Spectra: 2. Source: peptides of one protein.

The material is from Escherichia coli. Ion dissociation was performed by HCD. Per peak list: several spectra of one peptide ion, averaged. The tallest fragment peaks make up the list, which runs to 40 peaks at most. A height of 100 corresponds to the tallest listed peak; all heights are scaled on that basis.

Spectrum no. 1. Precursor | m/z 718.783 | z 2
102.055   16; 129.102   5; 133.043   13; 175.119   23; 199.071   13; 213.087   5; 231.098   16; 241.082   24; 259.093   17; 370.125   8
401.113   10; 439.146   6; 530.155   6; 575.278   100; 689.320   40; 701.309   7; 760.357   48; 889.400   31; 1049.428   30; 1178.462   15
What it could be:
1. EEEC[+57.0215]EANPSTDR (99%)
Peak annotations: 575.278 y5 | 760.357 y7 | 689.320 y6 | 889.400 y8 | 1049.428 y9 | 241.082 b2-H2O | 175.119 y1 | 259.093 b2 | 231.098 a2 | 102.055 a1 | 133.043 Imm-C(cam) | 370.125 b3-H2O | 530.155 b4-H2O

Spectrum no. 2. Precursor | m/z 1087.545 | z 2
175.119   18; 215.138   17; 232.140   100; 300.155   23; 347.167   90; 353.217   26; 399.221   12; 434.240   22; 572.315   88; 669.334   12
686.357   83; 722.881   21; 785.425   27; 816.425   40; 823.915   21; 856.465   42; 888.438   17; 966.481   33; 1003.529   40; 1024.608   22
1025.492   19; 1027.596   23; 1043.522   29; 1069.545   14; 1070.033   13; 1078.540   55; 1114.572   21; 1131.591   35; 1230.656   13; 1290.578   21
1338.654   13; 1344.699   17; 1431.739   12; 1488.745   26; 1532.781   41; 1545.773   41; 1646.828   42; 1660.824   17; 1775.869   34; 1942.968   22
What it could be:
1. EIGVETGGSNVQFAVNPKN[+0.9840]GR (99%)
Peak annotations: 232.140 y2 | 347.167 y3 | 572.315 y5 | 1078.540 parent-H2O²⁺ | 856.465 y8 | 1646.828 y16 | 1545.773 y15 | 1003.529 y9 | 1131.591 y10 | 1775.869 y17 | 966.481 y19²⁺ | 785.425 y7 | 1488.745 b15 | 300.155 b3 | 1942.968 b19 | 1114.572 y10-NH3 | 823.915 y16²⁺ | 1025.492 b11-H2O | 175.119 y1 | 1344.699 y12 | 215.138 a2 | 888.438 y17²⁺ | 1230.656 y11 | 669.334 y6-NH3 | 1431.739 y13 | 399.221 b4

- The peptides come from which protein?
  Carbamoyl phosphate synthase large chain (carB, P00968).

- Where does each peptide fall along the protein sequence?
  EIGVETGGSNVQFAVNPKNGR (274-294), EEECEANPSTDR (548-559).

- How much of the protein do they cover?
  33/1073 residues (3%).